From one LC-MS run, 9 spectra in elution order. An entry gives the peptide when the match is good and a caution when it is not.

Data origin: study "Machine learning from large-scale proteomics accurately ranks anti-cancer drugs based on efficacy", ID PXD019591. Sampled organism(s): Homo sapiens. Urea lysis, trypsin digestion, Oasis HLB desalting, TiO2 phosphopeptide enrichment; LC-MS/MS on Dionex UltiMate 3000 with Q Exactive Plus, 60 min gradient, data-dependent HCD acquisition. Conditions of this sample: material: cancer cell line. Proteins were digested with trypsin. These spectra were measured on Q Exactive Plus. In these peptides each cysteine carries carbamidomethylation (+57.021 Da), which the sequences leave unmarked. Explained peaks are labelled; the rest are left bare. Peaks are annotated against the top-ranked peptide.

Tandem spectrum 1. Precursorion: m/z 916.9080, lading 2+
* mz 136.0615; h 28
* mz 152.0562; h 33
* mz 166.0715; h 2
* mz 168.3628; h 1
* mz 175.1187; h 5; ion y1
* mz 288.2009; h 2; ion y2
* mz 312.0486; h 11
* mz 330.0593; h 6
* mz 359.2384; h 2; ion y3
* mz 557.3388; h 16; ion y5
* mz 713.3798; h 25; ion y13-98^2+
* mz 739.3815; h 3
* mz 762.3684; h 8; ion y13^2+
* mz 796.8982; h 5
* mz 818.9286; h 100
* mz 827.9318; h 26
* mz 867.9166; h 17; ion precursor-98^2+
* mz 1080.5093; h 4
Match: AAS[+79.9663]PYSQRPAS[+79.9663]PTAIR
Estimated confidence: fair, 80%
Other contenders: AAS[+79.9663]PYS[+79.9663]QRPASPTAIR (speculative, 10%)
The site of the modification is ambiguous.
Measured neutral mass: 1831.801 Da

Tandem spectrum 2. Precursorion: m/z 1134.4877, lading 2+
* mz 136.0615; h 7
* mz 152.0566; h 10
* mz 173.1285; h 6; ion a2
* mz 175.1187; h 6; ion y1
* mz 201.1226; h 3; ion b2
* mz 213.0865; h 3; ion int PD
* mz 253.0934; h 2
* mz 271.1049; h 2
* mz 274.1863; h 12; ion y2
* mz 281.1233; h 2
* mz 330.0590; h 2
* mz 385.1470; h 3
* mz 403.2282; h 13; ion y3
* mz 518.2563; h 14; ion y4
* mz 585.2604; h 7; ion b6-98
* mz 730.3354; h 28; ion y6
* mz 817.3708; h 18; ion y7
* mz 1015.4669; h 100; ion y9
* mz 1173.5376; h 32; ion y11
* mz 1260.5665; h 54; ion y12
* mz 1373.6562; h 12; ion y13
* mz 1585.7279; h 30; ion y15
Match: SLSNS[+79.9663]NPDISGTPTSPDDEVR
Estimated confidence: tentative, 55%
Other contenders: SLS[+79.9663]NSNPDISGTPTSPDDEVR (tentative, 40%)
The site of the modification is ambiguous.
Measured neutral mass: 2266.961 Da

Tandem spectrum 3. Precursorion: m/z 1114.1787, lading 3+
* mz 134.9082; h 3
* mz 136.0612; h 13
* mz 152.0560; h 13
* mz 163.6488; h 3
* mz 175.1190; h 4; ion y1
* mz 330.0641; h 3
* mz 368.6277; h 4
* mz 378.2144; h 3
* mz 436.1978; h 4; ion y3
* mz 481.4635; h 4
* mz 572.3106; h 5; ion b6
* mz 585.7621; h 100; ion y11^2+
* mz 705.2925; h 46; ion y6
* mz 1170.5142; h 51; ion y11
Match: TLSGGRPGAGPELELGTAGS[+79.9663]PGGAPPEAAPGDCTR
Estimated confidence: tentative, 50%
Other contenders: TLSGGRPGAGPELELGT[+79.9663]AGSPGGAPPEAAPGDCTR (speculative, 5%)
The site of the modification is ambiguous.
Measured neutral mass: 3339.514 Da

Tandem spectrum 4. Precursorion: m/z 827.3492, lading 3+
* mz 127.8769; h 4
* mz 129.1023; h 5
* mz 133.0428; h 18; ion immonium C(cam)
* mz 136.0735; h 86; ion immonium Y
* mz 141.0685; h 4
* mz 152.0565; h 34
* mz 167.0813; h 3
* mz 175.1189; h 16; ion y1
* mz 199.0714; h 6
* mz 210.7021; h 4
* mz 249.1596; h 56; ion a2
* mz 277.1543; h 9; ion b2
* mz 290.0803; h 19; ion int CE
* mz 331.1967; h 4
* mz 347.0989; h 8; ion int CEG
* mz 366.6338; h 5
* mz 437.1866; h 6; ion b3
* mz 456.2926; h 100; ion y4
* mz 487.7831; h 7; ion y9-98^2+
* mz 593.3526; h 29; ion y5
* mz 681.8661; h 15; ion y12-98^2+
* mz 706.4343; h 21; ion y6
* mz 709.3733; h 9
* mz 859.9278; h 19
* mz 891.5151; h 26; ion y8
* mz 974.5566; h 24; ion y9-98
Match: YLCEGTES[+79.9663]PYQT[+79.9663]GQLHPAIR
Estimated confidence: fair, 75%
Other contenders: YLCEGT[+79.9663]ESPYQT[+79.9663]GQLHPAIR (speculative, 15%)
The site of the modification is ambiguous.
Measured neutral mass: 2479.026 Da

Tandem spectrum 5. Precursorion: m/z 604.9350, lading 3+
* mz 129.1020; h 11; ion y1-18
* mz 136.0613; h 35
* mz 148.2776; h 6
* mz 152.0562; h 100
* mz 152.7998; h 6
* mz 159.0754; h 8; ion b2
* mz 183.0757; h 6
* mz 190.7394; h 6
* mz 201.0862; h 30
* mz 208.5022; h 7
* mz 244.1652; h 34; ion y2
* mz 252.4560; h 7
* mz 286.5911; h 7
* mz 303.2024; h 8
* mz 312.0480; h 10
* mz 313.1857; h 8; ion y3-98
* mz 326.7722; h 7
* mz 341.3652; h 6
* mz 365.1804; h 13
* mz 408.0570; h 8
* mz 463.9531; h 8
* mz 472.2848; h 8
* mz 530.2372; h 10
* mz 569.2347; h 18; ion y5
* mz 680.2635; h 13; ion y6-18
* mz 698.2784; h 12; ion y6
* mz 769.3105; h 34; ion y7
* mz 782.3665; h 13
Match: ASLGSLEGEAEAEASS[+79.9663]PK
Estimated confidence: good, 85%
Theoretical neutral mass: 1811.7826 Da
Matched intensity: 31%
Measured neutral mass: 1811.783 Da

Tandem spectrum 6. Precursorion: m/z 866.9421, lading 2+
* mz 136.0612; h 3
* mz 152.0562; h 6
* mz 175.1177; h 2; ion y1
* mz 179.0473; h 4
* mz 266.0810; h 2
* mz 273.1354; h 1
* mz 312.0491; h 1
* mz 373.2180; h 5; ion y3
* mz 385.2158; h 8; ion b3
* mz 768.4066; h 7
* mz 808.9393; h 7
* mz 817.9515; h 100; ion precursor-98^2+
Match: RIDFIPVSPAPS[+79.9663]PTR
Estimated confidence: speculative, 30%
Other contenders: RIDFIPVS[+79.9663]PAPSPTR (speculative, 30%)
The site of the modification is ambiguous.
Measured neutral mass: 1731.870 Da

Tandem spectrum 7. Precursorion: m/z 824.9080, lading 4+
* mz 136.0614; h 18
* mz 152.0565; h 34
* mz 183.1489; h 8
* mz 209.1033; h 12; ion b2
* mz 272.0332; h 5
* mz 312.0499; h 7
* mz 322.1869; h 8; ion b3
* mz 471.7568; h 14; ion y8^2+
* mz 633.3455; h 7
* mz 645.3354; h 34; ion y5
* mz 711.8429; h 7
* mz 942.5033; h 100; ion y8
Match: AHLESLVASRPS[+79.9663]PQPLAET[+79.9663]PIPSLPEFPR
Estimated confidence: speculative, 20%
Other contenders: AHLES[+79.9663]LVASRPS[+79.9663]PQPLAETPIPSLPEFPR (speculative, 15%); AHLES[+79.9663]LVASRPSPQPLAET[+79.9663]PIPSLPEFPR (speculative, 15%)
The site of the modification is ambiguous.
Measured neutral mass: 3295.603 Da

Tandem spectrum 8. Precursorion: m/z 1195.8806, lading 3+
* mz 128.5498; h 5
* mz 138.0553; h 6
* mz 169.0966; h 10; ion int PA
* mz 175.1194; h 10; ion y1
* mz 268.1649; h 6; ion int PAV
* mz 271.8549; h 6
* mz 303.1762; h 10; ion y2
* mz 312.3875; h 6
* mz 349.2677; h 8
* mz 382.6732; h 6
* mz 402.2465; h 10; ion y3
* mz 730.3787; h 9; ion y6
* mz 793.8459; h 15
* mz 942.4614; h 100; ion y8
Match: GPS[+79.9663]PLVTMTPAVPAVTPVDEESSDGEPDQEAVQR
Estimated confidence: speculative, 20%
Other contenders: GPSPLVTMT[+79.9663]PAVPAVTPVDEESSDGEPDQEAVQR (speculative, 15%); GPSPLVTMTPAVPAVT[+79.9663]PVDEESSDGEPDQEAVQR (speculative, 10%); GPSPLVTMTPAVPAVTPVDEESS[+79.9663]DGEPDQEAVQR (speculative, 5%)
The site of the modification is ambiguous.
Measured neutral mass: 3584.620 Da

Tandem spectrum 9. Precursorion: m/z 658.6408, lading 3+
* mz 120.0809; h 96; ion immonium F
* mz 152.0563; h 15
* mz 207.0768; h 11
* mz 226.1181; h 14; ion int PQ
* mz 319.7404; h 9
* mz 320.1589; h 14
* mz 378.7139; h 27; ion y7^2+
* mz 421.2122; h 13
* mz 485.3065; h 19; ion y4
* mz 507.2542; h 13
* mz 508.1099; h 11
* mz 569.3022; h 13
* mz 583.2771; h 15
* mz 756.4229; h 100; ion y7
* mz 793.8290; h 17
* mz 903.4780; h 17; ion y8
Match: CS[+79.9663]PTVAFVEFPSSPQLK
Estimated confidence: tentative, 50%
Other contenders: CSPT[+79.9663]VAFVEFPSSPQLK (speculative, 10%)
The site of the modification is ambiguous.
Measured neutral mass: 1972.901 Da